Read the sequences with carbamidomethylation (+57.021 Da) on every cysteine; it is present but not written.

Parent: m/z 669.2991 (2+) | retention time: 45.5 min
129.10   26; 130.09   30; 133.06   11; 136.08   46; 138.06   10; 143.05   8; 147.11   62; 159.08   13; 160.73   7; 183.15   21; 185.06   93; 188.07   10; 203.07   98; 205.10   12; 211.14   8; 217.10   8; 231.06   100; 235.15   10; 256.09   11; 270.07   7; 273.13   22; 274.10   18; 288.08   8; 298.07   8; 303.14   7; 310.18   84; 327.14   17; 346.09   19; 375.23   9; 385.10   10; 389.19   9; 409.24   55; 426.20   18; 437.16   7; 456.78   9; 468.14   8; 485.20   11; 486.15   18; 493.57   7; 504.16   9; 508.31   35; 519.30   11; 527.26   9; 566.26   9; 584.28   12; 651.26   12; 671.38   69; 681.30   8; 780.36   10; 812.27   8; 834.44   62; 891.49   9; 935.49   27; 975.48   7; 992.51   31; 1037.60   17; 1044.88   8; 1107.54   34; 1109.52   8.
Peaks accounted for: 147.11 (y1 +K); 310.18 (y2 +Y); 409.24 (y3 +V); 508.31 (y4 +V); 671.38 (y5 +Y); 834.44 (y6 +Y); 935.49 (y7 +T); 992.51 (y8 +G); 1107.54 (y9 +D); 231.06 (b2 +DD); 346.09 (b3 +D); 504.16 (b5 +GT); 129.10 (y1-H2O); 130.09 (y1-NH3); 975.48 (y8-NH3); 385.10 (b4-H2O); 486.15 (b5-H2O); 812.27 (b7-H2O); 203.07 (a2); 159.08 (internal GT); 256.09 (internal DGT-H2O); 274.10 (internal DGT); 288.08 (internal DDG); 327.14 (internal YY); 426.20 (internal YYV); 485.20 (internal GTYY); 136.08 (imm(Y))
ID: DDDGTYYVVYK
Conf.: 0.99
Precursor mass error: +1.0 ppm; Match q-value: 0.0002; Species: Aspergillus oryzae; Neutral mass: 1336.584 Da; Residues whose order the peaks leave open: none

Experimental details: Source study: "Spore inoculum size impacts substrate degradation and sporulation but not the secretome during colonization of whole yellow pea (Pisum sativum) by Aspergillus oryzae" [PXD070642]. Species listed for the study: Lathyrus oleraceus and Aspergillus oryzae RIB40. Recorded for this sample: material: aqueous extract of colonized pea; time: 7 days; medium: whole yellow pea (solid-state fermentation). Proteins were subjected to digestion with trypsin. Spectrometer: Orbitrap Exploris 480.